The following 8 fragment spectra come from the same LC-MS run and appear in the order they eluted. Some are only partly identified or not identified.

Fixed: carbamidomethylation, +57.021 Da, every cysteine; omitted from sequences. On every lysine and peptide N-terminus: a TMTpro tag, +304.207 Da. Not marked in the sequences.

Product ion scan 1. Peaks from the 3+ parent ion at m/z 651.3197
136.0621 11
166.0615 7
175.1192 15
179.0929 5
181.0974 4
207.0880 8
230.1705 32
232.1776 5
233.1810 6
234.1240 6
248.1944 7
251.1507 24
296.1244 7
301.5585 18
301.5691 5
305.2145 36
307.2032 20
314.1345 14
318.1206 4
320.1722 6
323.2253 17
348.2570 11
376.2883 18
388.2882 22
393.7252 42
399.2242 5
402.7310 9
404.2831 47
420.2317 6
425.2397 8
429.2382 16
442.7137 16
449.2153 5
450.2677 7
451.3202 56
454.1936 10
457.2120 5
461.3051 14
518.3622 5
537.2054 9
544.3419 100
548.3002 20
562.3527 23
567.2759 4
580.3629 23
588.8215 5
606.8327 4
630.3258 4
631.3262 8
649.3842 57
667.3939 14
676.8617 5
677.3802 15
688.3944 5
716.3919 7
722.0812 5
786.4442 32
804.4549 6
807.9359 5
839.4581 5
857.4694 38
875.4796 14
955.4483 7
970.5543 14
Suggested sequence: VGT(+79.97)PTDIHS(+79.97)EK
Estimated confidence: 95%
PTMs: phosphorylation on T3 and phosphorylation on S9; Molecular formula: C66[13C]14H134N16[15N]4O31P2; Calculated mass: 1950.9350 Da; Species: Mus musculus
Peaks accounted for:
136.0621 11 unknown
166.0615 7 unknown
175.1192 15 unknown
179.0929 5 unknown
181.0974 4 unknown
207.0880 8 unknown
230.1705 32 unknown
232.1776 5 unknown
233.1810 6 unknown
234.1240 6 unknown
248.1944 7 unknown
251.1507 24 internal IH
296.1244 7 internal PTD-H2O
301.5585 18 unknown
301.5691 5 unknown
305.2145 36 cleaved tag
307.2032 20 unknown
314.1345 14 internal PTD
318.1206 4 unknown
320.1722 6 unknown
323.2253 17 unknown
348.2570 11 unknown
376.2883 18 a1
388.2882 22 unknown
393.7252 42 y4-H3PO4++
399.2242 5 unknown
402.7310 9 unknown
404.2831 47 b1
420.2317 6 unknown
425.2397 8 unknown
429.2382 16 unknown
442.7137 16 y4++
449.2153 5 unknown
450.2677 7 y5-H3PO4++
451.3202 56 y1
454.1936 10 unknown
457.2120 5 unknown
461.3051 14 b2
518.3622 5 unknown
537.2054 9 unknown
544.3419 100 b3-H3PO4
548.3002 20 unknown
562.3527 23 y2-H2O
567.2759 4 unknown
580.3629 23 y2
588.8215 5 unknown
606.8327 4 y8-H3PO4++
630.3258 4 unknown
631.3262 8 unknown
649.3842 57 y3-H3PO4
667.3939 14 unknown
676.8617 5 unknown
677.3802 15 unknown
688.3944 5 unknown
716.3919 7 unknown
722.0812 5 unknown
786.4442 32 y4-H3PO4
804.4549 6 unknown
807.9359 5 unknown
839.4581 5 unknown
857.4694 38 b6-H3PO4
875.4796 14 unknown
955.4483 7 b6
970.5543 14 b7-H3PO4

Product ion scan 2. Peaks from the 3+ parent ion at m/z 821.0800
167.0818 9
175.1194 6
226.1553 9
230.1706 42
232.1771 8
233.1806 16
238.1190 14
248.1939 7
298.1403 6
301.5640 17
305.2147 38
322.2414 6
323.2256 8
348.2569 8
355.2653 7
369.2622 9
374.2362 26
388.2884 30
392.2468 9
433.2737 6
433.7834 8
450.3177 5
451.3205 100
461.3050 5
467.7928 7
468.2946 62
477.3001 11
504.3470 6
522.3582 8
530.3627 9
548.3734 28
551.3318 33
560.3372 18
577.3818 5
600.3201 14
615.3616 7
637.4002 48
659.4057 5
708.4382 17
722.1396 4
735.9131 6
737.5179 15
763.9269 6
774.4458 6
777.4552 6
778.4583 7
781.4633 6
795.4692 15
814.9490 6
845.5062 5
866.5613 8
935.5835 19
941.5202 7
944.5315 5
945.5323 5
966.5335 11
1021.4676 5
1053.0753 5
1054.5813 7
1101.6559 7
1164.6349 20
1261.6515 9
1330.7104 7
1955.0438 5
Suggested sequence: KES(+79.97)PS(+79.97)PTGNSAWK
Estimated confidence: 90%
PTMs: phosphorylation on S3 and phosphorylation on S5; Molecular formula: C84[13C]21H170N20[15N]6O36P2; Calculated mass: 2460.2273 Da; Species: Mus musculus
Peaks accounted for:
167.0818 9 unknown
175.1194 6 unknown
226.1553 9 unknown
230.1706 42 unknown
232.1771 8 unknown
233.1806 16 unknown
238.1190 14 unknown
248.1939 7 unknown
298.1403 6 unknown
301.5640 17 unknown
305.2147 38 cleaved tag
322.2414 6 unknown
323.2256 8 unknown
348.2569 8 unknown
355.2653 7 unknown
369.2622 9 b1++
374.2362 26 unknown
388.2884 30 unknown
392.2468 9 unknown
433.2737 6 unknown
433.7834 8 b2++
450.3177 5 unknown
451.3205 100 y1
461.3050 5 unknown
467.7928 7 unknown
468.2946 62 b3-H3PO4++
477.3001 11 unknown
504.3470 6 unknown
522.3582 8 unknown
530.3627 9 unknown
548.3734 28 unknown
551.3318 33 unknown
560.3372 18 unknown
577.3818 5 unknown
600.3201 14 b5-H3PO4++
615.3616 7 unknown
637.4002 48 y2
659.4057 5 unknown
708.4382 17 y3
722.1396 4 unknown
735.9131 6 unknown
737.5179 15 b1
763.9269 6 unknown
774.4458 6 unknown
777.4552 6 y4-H2O
778.4583 7 unknown
781.4633 6 unknown
795.4692 15 y4
814.9490 6 unknown
845.5062 5 unknown
866.5613 8 b2
935.5835 19 b3-H3PO4
941.5202 7 unknown
944.5315 5 unknown
945.5323 5 unknown
966.5335 11 y6
1021.4676 5 unknown
1053.0753 5 unknown
1054.5813 7 unknown
1101.6559 7 unknown
1164.6349 20 y8
1261.6515 9 unknown
1330.7104 7 y10-H3PO4
1955.0438 5 unknown

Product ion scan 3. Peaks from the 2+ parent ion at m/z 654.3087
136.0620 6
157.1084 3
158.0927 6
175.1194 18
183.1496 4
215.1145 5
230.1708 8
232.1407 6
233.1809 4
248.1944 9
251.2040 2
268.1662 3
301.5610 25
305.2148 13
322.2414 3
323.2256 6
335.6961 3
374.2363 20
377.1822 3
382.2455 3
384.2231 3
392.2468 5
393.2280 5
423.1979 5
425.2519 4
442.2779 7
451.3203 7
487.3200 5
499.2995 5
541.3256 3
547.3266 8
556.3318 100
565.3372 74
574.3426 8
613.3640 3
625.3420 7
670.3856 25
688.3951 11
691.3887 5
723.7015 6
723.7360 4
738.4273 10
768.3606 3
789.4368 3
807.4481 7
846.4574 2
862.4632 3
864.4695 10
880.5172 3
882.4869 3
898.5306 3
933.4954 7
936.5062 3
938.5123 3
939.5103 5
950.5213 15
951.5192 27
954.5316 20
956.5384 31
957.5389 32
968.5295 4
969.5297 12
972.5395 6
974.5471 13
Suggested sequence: S(+79.97)LS(+79.97)GGPLGR
Estimated confidence: 90%
PTMs: phosphorylation on S1 and phosphorylation on S3; Molecular formula: C43[13C]7H89N13[15N]2O21P2; Calculated mass: 1306.6008 Da; Species: Mus musculus
Peaks accounted for:
136.0620 6 unknown
157.1084 3 y1-H2O
158.0927 6 y1-NH3
175.1194 18 y1
183.1496 4 unknown
215.1145 5 y2-NH3
230.1708 8 unknown
232.1407 6 y2
233.1809 4 unknown
248.1944 9 unknown
251.2040 2 unknown
268.1662 3 unknown
301.5610 25 unknown
305.2148 13 cleaved tag
322.2414 3 unknown
323.2256 6 unknown
335.6961 3 unknown
374.2363 20 unknown
377.1822 3 unknown
382.2455 3 unknown
384.2231 3 unknown
392.2468 5 unknown
393.2280 5 unknown
423.1979 5 unknown
425.2519 4 y4-NH3
442.2779 7 y4
451.3203 7 unknown
487.3200 5 b2-H3PO4
499.2995 5 y5
541.3256 3 unknown
547.3266 8 unknown
556.3318 100 unknown
565.3372 74 unknown
574.3426 8 unknown
613.3640 3 unknown
625.3420 7 y7-H3PO4
670.3856 25 unknown
688.3951 11 unknown
691.3887 5 unknown
723.7015 6 unknown
723.7360 4 unknown
738.4273 10 y8-H3PO4
768.3606 3 b5-H3PO4
789.4368 3 unknown
807.4481 7 unknown
846.4574 2 unknown
862.4632 3 unknown
864.4695 10 unknown
880.5172 3 unknown
882.4869 3 unknown
898.5306 3 unknown
933.4954 7 unknown
936.5062 3 unknown
938.5123 3 unknown
939.5103 5 unknown
950.5213 15 unknown
951.5192 27 unknown
954.5316 20 unknown
956.5384 31 unknown
957.5389 32 unknown
968.5295 4 unknown
969.5297 12 unknown
972.5395 6 unknown
974.5471 13 unknown

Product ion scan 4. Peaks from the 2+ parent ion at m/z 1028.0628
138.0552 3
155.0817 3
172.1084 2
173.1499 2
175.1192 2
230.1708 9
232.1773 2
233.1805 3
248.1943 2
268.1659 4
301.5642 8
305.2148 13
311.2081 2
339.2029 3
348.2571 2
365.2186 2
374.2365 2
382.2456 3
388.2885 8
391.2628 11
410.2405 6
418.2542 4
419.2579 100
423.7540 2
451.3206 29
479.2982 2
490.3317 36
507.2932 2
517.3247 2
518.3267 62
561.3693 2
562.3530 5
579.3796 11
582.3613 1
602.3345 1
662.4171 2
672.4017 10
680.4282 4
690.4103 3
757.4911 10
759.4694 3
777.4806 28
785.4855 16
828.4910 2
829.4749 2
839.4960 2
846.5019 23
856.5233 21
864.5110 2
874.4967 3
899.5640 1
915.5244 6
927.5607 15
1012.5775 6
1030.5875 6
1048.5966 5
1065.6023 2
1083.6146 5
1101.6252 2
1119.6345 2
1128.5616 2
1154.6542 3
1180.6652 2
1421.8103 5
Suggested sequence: NVPGLAAPSS(+79.97)PTQK
Estimated confidence: 75%
Not ruled out: NVPGLAAPS(+79.97)SPTQK (prob. 25%)
Same sequence; the site is what is uncertain.
Species: Mus musculus
Peaks accounted for (top candidate):
138.0552 3 unknown
155.0817 3 internal PG
172.1084 2 unknown
173.1499 2 unknown
175.1192 2 unknown
230.1708 9 unknown
232.1773 2 unknown
233.1805 3 unknown
248.1943 2 unknown
268.1659 4 internal PGL
301.5642 8 unknown
305.2148 13 cleaved tag
311.2081 2 unknown
339.2029 3 internal PGLA
348.2571 2 unknown
365.2186 2 unknown
374.2365 2 unknown
382.2456 3 unknown
388.2885 8 unknown
391.2628 11 a1
410.2405 6 internal PGLAA
418.2542 4 unknown
419.2579 100 b1
423.7540 2 unknown
451.3206 29 y1
479.2982 2 unknown
490.3317 36 a2
507.2932 2 internal PGLAAP
517.3247 2 unknown
518.3267 62 b2
561.3693 2 y2-H2O
562.3530 5 y2-NH3
579.3796 11 y2
582.3613 1 unknown
602.3345 1 unknown
662.4171 2 y3-H2O
672.4017 10 b4
680.4282 4 y3
690.4103 3 unknown
757.4911 10 a5
759.4694 3 y4-H2O
777.4806 28 y4
785.4855 16 b5
828.4910 2 unknown
829.4749 2 unknown
839.4960 2 b6-NH3
846.5019 23 y5-H3PO4
856.5233 21 b6
864.5110 2 unknown
874.4967 3 unknown
899.5640 1 a7
915.5244 6 unknown
927.5607 15 b7
1012.5775 6 unknown
1030.5875 6 y7-H3PO4
1048.5966 5 unknown
1065.6023 2 unknown
1083.6146 5 unknown
1101.6252 2 y8-H3PO4
1119.6345 2 unknown
1128.5616 2 y7
1154.6542 3 unknown
1180.6652 2 b10-H3PO4
1421.8103 5 unknown

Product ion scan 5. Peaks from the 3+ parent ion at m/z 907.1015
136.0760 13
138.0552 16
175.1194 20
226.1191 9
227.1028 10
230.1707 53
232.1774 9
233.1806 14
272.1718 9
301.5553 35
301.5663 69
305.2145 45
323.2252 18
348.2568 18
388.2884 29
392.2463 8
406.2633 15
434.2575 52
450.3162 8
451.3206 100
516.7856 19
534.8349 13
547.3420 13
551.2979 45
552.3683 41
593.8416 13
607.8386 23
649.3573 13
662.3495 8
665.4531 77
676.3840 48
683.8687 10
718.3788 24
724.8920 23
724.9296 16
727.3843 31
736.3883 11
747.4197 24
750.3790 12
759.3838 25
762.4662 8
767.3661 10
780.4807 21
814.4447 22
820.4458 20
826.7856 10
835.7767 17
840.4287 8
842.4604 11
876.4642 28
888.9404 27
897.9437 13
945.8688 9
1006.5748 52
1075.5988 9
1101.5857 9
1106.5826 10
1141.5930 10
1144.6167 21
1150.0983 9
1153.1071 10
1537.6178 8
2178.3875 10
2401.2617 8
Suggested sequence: ELEAERS(+79.97)LM(+15.99)SS(+79.97)PEDLTK
Estimated confidence: 90%
Not ruled out: ELEAERS(+79.97)LM(+15.99)S(+79.97)SPEDLTK (prob. 10%)
Same sequence; the site is what is uncertain.
PTMs: phosphorylation on S7, oxidation on M9 and phosphorylation on S11; Molecular formula: C96[13C]14H187N23[15N]4O45P2S; Calculated mass: 2718.2721 Da; Species: Mus musculus
Peaks accounted for (top candidate):
136.0760 13 unknown
138.0552 16 unknown
175.1194 20 unknown
226.1191 9 unknown
227.1028 10 internal PE
230.1707 53 unknown
232.1774 9 unknown
233.1806 14 unknown
272.1718 9 unknown
301.5553 35 unknown
301.5663 69 unknown
305.2145 45 cleaved tag
323.2252 18 unknown
348.2568 18 unknown
388.2884 29 unknown
392.2463 8 unknown
406.2633 15 a1
434.2575 52 b1
450.3162 8 unknown
451.3206 100 y1
516.7856 19 b6++
534.8349 13 unknown
547.3420 13 b2
551.2979 45 b7-H3PO4++
552.3683 41 y2
593.8416 13 unknown
607.8386 23 b8-H3PO4++
649.3573 13 unknown
662.3495 8 unknown
665.4531 77 y3
676.3840 48 b3
683.8687 10 unknown
718.3788 24 unknown
724.8920 23 unknown
724.9296 16 unknown
727.3843 31 unknown
736.3883 11 unknown
747.4197 24 b4
750.3790 12 unknown
759.3838 25 unknown
762.4662 8 y4-H2O
767.3661 10 unknown
780.4807 21 y4
814.4447 22 unknown
820.4458 20 unknown
826.7856 10 unknown
835.7767 17 unknown
840.4287 8 unknown
842.4604 11 unknown
876.4642 28 b5
888.9404 27 unknown
897.9437 13 unknown
945.8688 9 unknown
1006.5748 52 y6
1075.5988 9 y7-H3PO4
1101.5857 9 b7-H3PO4
1106.5826 10 unknown
1141.5930 10 unknown
1144.6167 21 unknown
1150.0983 9 unknown
1153.1071 10 unknown
1537.6178 8 unknown
2178.3875 10 unknown
2401.2617 8 unknown

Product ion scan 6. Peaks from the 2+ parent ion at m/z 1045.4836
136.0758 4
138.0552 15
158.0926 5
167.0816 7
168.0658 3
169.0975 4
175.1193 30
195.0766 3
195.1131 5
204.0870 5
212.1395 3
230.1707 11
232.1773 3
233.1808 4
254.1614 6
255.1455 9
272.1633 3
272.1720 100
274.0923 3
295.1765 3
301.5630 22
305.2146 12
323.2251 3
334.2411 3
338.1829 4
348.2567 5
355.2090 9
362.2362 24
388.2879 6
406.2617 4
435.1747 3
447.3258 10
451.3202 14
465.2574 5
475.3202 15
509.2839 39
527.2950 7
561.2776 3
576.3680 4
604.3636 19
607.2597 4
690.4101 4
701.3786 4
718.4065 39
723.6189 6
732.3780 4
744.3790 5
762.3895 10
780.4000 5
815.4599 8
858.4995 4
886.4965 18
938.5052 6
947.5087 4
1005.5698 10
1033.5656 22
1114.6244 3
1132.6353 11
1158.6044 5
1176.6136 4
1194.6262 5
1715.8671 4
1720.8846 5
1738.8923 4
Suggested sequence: GIENPAFVPSS(+79.97)PGT(+79.97)PR
Estimated confidence: 65%
Not ruled out: GIENPAFVPS(+79.97)SPGT(+79.97)PR (prob. 15%); GIENPAFVPS(+79.97)S(+79.97)PGTPR (prob. 5%)
Same sequence; the site is what is uncertain.
Species: Mus musculus
Peaks accounted for (top candidate):
136.0758 4 unknown
138.0552 15 unknown
158.0926 5 y1-NH3
167.0816 7 unknown
168.0658 3 unknown
169.0975 4 internal PA
175.1193 30 y1
195.0766 3 unknown
195.1131 5 unknown
204.0870 5 unknown
212.1395 3 unknown
230.1707 11 unknown
232.1773 3 unknown
233.1808 4 unknown
254.1614 6 y2-H2O
255.1455 9 y2-NH3
272.1633 3 unknown
272.1720 100 y2
274.0923 3 unknown
295.1765 3 unknown
301.5630 22 unknown
305.2146 12 cleaved tag
323.2251 3 unknown
334.2411 3 a1
338.1829 4 unknown
348.2567 5 unknown
355.2090 9 y3-H3PO4
362.2362 24 b1
388.2879 6 unknown
406.2617 4 unknown
435.1747 3 y3-H2O
447.3258 10 a2
451.3202 14 unknown
465.2574 5 unknown
475.3202 15 b2
509.2839 39 y5-H3PO4
527.2950 7 unknown
561.2776 3 unknown
576.3680 4 a3
604.3636 19 b3
607.2597 4 y5
690.4101 4 a4
701.3786 4 b4-NH3
718.4065 39 b4
723.6189 6 unknown
732.3780 4 unknown
744.3790 5 unknown
762.3895 10 unknown
780.4000 5 unknown
815.4599 8 b5
858.4995 4 a6
886.4965 18 b6
938.5052 6 unknown
947.5087 4 unknown
1005.5698 10 a7
1033.5656 22 b7
1114.6244 3 b8-H2O
1132.6353 11 b8
1158.6044 5 unknown
1176.6136 4 unknown
1194.6262 5 unknown
1715.8671 4 unknown
1720.8846 5 unknown
1738.8923 4 unknown

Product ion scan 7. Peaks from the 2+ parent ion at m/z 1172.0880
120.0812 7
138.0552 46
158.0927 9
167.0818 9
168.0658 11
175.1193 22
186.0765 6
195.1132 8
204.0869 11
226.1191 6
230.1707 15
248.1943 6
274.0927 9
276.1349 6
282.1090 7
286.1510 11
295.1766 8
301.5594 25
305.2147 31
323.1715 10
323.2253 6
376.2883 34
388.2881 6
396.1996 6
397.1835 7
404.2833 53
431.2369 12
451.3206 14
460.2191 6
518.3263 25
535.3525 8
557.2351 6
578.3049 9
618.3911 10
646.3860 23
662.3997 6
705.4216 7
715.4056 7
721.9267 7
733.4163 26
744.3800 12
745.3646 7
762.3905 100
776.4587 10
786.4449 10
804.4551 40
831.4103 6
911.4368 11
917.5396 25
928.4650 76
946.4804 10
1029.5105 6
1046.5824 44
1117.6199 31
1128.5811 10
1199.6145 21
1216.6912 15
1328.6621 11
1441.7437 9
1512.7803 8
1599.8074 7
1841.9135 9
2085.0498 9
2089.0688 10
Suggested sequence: VNQSALEAVTPS(+79.97)PSFQQR
Estimated confidence: 98%
PTMs: phosphorylation on S12; Molecular formula: C92[13C]7H161N26[15N]2O35P; Calculated mass: 2342.1592 Da; Species: Mus musculus
Peaks accounted for:
120.0812 7 immonium F
138.0552 46 unknown
158.0927 9 y1-NH3
167.0818 9 unknown
168.0658 11 unknown
175.1193 22 y1
186.0765 6 unknown
195.1132 8 unknown
204.0869 11 unknown
226.1191 6 unknown
230.1707 15 unknown
248.1943 6 unknown
274.0927 9 unknown
276.1349 6 internal FQ
282.1090 7 unknown
286.1510 11 y2-NH3
295.1766 8 unknown
301.5594 25 unknown
305.2147 31 cleaved tag
323.1715 10 unknown
323.2253 6 unknown
376.2883 34 a1
388.2881 6 unknown
396.1996 6 unknown
397.1835 7 unknown
404.2833 53 b1
431.2369 12 y3
451.3206 14 unknown
460.2191 6 internal PSFQ
518.3263 25 b2
535.3525 8 unknown
557.2351 6 unknown
578.3049 9 y4
618.3911 10 a3
646.3860 23 b3
662.3997 6 unknown
705.4216 7 a4
715.4056 7 b4-H2O
721.9267 7 unknown
733.4163 26 b4
744.3800 12 y6-H2O
745.3646 7 y6-NH3
762.3905 100 y6
776.4587 10 a5
786.4449 10 b5-H2O
804.4551 40 b5
831.4103 6 y7-H3PO4
911.4368 11 unknown
917.5396 25 b6
928.4650 76 y8-H3PO4
946.4804 10 unknown
1029.5105 6 y9-H3PO4
1046.5824 44 b7
1117.6199 31 b8
1128.5811 10 y10-H3PO4
1199.6145 21 y11-H3PO4
1216.6912 15 b9
1328.6621 11 y12-H3PO4
1441.7437 9 y13-H3PO4
1512.7803 8 y14-H3PO4
1599.8074 7 y15-H3PO4
1841.9135 9 y17-H3PO4
2085.0498 9 unknown
2089.0688 10 unknown

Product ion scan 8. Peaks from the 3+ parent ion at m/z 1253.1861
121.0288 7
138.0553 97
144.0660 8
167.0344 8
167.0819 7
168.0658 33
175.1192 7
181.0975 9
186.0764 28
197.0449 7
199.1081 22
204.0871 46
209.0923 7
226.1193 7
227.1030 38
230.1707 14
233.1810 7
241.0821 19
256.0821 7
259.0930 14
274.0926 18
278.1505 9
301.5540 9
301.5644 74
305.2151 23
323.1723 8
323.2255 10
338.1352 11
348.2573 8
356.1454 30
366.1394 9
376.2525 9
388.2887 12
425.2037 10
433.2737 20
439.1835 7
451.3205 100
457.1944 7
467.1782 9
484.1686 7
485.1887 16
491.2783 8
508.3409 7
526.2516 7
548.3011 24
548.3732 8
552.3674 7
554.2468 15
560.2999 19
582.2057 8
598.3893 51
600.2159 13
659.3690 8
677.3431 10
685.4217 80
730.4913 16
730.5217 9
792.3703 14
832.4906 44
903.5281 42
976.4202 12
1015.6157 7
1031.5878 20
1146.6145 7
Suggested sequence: QDEDS(+79.97)DS(+79.97)EM(+15.99)GPPTEEPEEEDGAAFSFK
Estimated confidence: 75%
Not ruled out: QDEDS(+79.97)DSEM(+15.99)GPPT(+79.97)EEPEEEDGAAFSFK (prob. 10%)
Same sequence; the site is what is uncertain.
Species: Mus musculus
Peaks accounted for (top candidate):
121.0288 7 unknown
138.0553 97 unknown
144.0660 8 unknown
167.0344 8 unknown
167.0819 7 unknown
168.0658 33 unknown
175.1192 7 unknown
181.0975 9 unknown
186.0764 28 unknown
197.0449 7 unknown
199.1081 22 unknown
204.0871 46 unknown
209.0923 7 unknown
226.1193 7 unknown
227.1030 38 unknown
230.1707 14 unknown
233.1810 7 unknown
241.0821 19 unknown
256.0821 7 unknown
259.0930 14 unknown
274.0926 18 unknown
278.1505 9 unknown
301.5540 9 unknown
301.5644 74 unknown
305.2151 23 cleaved tag
323.1723 8 unknown
323.2255 10 unknown
338.1352 11 internal EEP-H2O
348.2573 8 unknown
356.1454 30 internal EEP
366.1394 9 unknown
376.2525 9 unknown
388.2887 12 unknown
425.2037 10 internal PPTE
433.2737 20 b1
439.1835 7 unknown
451.3205 100 y1
457.1944 7 internal PTEE
467.1782 9 unknown
484.1686 7 unknown
485.1887 16 internal EEPE
491.2783 8 unknown
508.3409 7 unknown
526.2516 7 unknown
548.3011 24 b2
548.3732 8 unknown
552.3674 7 unknown
554.2468 15 internal PPTEE
560.2999 19 unknown
582.2057 8 unknown
598.3893 51 y2
600.2159 13 internal PEEED
659.3690 8 unknown
677.3431 10 b3
685.4217 80 y3
730.4913 16 unknown
730.5217 9 unknown
792.3703 14 b4
832.4906 44 y4
903.5281 42 y5
976.4202 12 b6-H3PO4
1015.6157 7 unknown
1031.5878 20 y7
1146.6145 7 y8

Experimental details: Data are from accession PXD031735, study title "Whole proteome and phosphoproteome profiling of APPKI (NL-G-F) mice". The sample is from Mus musculus. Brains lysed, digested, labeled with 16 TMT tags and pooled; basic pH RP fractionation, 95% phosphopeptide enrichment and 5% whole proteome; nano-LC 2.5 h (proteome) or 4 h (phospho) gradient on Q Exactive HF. Sample details: material: brain. The proteins underwent trypsin digestion. Tandem mass spectra were obtained on Q Exactive HF by means of HCD fragmentation.